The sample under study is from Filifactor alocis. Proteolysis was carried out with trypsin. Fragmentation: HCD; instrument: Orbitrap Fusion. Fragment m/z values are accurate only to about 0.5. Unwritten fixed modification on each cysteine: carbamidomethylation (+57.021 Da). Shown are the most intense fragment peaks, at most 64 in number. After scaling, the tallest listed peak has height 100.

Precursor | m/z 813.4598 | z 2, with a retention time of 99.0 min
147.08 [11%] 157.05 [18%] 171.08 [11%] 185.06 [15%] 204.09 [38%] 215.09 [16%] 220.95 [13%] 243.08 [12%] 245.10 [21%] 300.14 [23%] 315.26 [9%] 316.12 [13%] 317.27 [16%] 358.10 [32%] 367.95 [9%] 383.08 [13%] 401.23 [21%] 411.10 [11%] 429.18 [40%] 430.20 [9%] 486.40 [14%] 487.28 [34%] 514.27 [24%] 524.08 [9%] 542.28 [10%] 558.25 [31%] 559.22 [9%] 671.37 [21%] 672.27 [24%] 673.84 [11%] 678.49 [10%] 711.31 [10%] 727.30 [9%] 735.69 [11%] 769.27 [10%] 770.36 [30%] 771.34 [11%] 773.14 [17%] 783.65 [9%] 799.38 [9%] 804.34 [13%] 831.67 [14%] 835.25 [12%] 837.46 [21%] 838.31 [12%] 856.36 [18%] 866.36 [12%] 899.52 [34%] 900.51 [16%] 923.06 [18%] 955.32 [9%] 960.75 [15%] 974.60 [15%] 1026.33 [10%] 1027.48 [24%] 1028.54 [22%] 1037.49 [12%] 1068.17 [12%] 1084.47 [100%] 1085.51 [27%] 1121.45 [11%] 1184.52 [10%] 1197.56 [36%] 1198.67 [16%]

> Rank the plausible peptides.
LADELGQEVIAGLIGK
Posterior probability: 99%

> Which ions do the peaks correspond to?
1084.47 = y11; 429.18 = b4; 204.09 = y2; 1197.56 = y12; 487.28 = y5; 899.52 = y9; 558.25 = y6; 770.36 = y8; 1085.51 = y11 isotope; 1027.48 = y10; 514.27 = a5 or y10^2; 300.14 = b3; 671.37 = y7; 401.23 = a4; 157.05 = a2; 856.36 = b8; 317.27 = y3; 1198.67 = y12 isotope; 900.51 = y9 isotope; 185.06 = b2; 804.34 = precursor-18^2; 771.34 = y8 isotope; 147.08 = y1; 1121.45 = b11-18; 411.10 = b4-18; 542.28 = b5; 727.30 = b7; 955.32 = b9; 559.22 = y6 isotope

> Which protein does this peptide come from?
Electron transfer flavoprotein FAD-binding domain protein (etfA, D6GPW9), residues 24 to 39.